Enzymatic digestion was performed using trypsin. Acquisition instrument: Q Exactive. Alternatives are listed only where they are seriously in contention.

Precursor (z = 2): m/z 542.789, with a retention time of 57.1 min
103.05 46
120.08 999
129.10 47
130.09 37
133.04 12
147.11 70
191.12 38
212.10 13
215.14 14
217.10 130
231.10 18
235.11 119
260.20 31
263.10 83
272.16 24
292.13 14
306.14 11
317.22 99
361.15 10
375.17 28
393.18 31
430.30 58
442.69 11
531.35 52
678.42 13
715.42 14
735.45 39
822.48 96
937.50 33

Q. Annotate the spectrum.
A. 147.11 is y(1), 260.20 is y(2), 317.22 is y(3), 430.30 is y(4), 531.35 is y(5), 678.42 is y(6), 735.45 is y(7), 822.48 is y(8), 937.50 is y(9), 263.10 is b(2), 129.10 is y(1)-H2O, 130.09 is y(1)-NH3, 235.11 is a(2), 215.14 is int. TL, 272.16 is int. TLG, 292.13 is int. SGF, 306.14 is int. GFT, 393.18 is int. SGFT, 120.08 is F immonium

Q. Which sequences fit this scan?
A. FDSGFTLGLK - secure, 99%

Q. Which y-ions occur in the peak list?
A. y1, y2, y3, y4, y5, y6, y7, y8 and y9.

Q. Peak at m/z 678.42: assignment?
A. Peak at m/z 678.42, assigned y(6): the last 6 residues (FTLGLK), charge 1+.

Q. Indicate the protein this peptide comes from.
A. Uncharacterized protein (HMPREF9195_00511, A0AA87TFP7, Treponema medium), residues 23 to 32.